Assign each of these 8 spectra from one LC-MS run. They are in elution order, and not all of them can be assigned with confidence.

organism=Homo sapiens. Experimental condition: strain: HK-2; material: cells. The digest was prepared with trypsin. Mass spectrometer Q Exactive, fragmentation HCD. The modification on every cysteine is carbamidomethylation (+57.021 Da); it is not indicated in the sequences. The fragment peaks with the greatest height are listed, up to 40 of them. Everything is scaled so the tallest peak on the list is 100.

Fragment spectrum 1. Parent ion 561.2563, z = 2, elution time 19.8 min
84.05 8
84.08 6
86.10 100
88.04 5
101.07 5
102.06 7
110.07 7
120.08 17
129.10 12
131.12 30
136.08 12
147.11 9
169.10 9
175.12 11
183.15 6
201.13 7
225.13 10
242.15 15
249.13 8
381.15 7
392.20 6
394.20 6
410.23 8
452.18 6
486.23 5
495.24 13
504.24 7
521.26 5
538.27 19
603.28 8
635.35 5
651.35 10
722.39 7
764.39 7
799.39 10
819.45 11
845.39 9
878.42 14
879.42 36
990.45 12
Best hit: FEYEYSQR, probability 0.35
Neutral mass: 1120.498 Da
Peak labels: 84.05 [imm. E-H2O], 101.07 [imm. Q], 120.08 [imm. F], 136.08 [imm. Y], 175.12 [y1], 249.13 [a2], 845.39 [y6]

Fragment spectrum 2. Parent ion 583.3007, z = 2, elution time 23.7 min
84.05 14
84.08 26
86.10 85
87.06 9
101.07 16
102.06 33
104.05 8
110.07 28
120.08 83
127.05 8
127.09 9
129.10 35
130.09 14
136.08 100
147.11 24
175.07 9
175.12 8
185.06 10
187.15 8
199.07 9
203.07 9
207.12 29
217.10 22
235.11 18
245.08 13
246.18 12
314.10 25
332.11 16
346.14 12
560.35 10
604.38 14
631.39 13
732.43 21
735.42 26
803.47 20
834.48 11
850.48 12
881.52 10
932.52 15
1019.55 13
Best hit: DSEVMASTVVK, probability 0.99
PTMs: none
Calculated monoisotopic mass: 1164.5696 Da
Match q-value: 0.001
Protein match: NAD(P)H-hydrate epimerase (NAXE, Q8NCW5)
Neutral mass: 1164.587 Da
Peptide ends: one end was not made by the enzyme
Peak labels: 84.05 [imm. E-H2O], 84.08 [imm. K-NH3], 102.06 [imm. E], 104.05 [imm. M], 129.10 [y1-H2O], 130.09 [y1-NH3], 147.11 [y1], 175.07 [a2], 185.06 [b2-H2O], 203.07 [b2], 246.18 [y2], 314.10 [b3-H2O], 332.11 [b3], 604.38 [y6], 735.42 [y7], 834.48 [y8]

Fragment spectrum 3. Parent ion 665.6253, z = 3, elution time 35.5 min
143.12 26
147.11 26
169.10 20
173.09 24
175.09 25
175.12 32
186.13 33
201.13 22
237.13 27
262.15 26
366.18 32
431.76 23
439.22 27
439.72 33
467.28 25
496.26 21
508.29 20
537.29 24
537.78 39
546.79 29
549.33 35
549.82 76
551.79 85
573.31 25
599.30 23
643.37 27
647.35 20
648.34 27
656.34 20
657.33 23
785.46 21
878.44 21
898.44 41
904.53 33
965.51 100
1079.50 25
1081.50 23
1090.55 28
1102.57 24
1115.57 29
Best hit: DAFTYTGCGGNDNNFVSR, probability 0.60
Neutral mass: 1993.854 Da
Peak labels: 175.12 [y1], 262.15 [y2], 508.29 [y4], 1079.50 [y10]

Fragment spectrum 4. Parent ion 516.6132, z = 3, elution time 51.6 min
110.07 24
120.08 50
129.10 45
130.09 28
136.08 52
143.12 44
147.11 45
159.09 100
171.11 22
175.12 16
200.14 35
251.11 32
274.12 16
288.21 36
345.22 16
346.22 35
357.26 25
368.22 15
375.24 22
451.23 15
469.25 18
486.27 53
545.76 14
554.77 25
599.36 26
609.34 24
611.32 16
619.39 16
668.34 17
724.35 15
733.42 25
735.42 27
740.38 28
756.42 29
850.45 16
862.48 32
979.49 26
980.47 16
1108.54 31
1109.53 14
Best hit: VAGVIEAVGDNASAFK, probability 0.75
Neutral mass: 1546.818 Da
Peak labels: 120.08 [imm. F], 129.10 [y1-H2O], 130.09 [y1-NH3], 143.12 [a2], 147.11 [y1], 171.11 [b2], 200.14 [a3], 545.76 [y11-H2O 2+], 554.77 [y11 2+], 611.32 [y12 2+], 1108.54 [y11]

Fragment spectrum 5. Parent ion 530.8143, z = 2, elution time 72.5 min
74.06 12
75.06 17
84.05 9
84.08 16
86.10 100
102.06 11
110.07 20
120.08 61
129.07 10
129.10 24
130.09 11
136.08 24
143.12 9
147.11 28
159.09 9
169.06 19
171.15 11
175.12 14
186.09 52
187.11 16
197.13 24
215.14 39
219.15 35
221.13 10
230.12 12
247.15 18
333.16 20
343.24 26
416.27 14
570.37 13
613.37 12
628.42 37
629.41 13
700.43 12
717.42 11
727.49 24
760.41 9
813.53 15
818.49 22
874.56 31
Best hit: EITFNLPVK, probability 0.85
PTMs: none
Calculated monoisotopic mass: 1059.5964 Da
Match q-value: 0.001
Protein match: Dolichyl pyrophosphate Man9GlcNAc2 alpha-1,3-glucosyltransferase (ALG6, Q9Y672)
Neutral mass: 1059.614 Da
Peptide ends: one end was not made by the enzyme
Peak labels: 74.06 [imm. T], 84.05 [imm. E-H2O], 84.08 [imm. K-NH3], 86.10 [imm. L/I], 102.06 [a1], 120.08 [imm. F], 129.10 [y1-H2O], 130.09 [y1-NH3], 147.11 [y1], 215.14 [a2], 343.24 [y3], 570.37 [y5], 818.49 [y7]

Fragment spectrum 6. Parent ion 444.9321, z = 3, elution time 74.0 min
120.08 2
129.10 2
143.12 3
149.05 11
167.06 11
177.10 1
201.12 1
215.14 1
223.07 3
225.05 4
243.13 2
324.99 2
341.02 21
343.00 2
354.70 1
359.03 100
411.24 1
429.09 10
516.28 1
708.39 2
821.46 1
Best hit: GLLEVLGPHLER, probability 0.45
Neutral mass: 1331.774 Da
Peak labels: 143.12 [a2], 354.70 [y6 2+], 411.24 [y7 2+], 516.28 [y9-H2O 2+], 708.39 [y6], 821.46 [y7]

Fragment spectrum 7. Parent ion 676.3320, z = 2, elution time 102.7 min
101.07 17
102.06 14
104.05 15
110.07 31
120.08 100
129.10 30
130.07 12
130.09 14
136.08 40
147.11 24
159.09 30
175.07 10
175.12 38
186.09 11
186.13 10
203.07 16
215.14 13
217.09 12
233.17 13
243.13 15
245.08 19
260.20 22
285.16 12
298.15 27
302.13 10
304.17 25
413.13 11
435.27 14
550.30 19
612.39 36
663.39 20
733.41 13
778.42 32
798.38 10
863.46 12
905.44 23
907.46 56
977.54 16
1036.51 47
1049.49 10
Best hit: DSLEEDLDFLR, probability 0.99
PTMs: none
Calculated monoisotopic mass: 1350.6303 Da
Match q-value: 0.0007
Protein match: Prefoldin subunit 3 (VBP1, P61758)
Neutral mass: 1350.649 Da
Peptide ends: one end was not made by the enzyme
Peak labels: 102.06 [imm. E], 120.08 [imm. F], 175.07 [a2], 175.12 [y1], 203.07 [b2], 298.15 [b3-H2O], 435.27 [y3], 550.30 [y4], 663.39 [y5], 778.42 [y6], 907.46 [y7], 1036.51 [y8]

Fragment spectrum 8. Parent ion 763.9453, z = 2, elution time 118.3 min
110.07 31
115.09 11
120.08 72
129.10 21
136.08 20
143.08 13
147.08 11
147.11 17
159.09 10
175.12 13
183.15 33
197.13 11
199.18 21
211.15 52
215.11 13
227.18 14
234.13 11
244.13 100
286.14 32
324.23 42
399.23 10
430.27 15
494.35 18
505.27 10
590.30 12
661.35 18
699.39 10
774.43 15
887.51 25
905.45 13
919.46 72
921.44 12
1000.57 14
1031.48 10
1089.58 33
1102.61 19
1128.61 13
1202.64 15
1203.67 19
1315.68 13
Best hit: DVALQILLACPVSK, probability 0.99
PTMs: only the fixed ones
Calculated monoisotopic mass: 1525.8538 Da
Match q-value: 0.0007
Protein match: Leucine-rich PPR motif-containing protein, mitochondrial (LRPPRC, P42704)
Neutral mass: 1525.876 Da
Peptide ends: one end was not made by the enzyme
Peak labels: 129.10 [y1-H2O], 147.11 [y1], 215.11 [b2], 286.14 [b3], 399.23 [b4], 430.27 [y4], 590.30 [y5], 774.43 [y7], 887.51 [y8]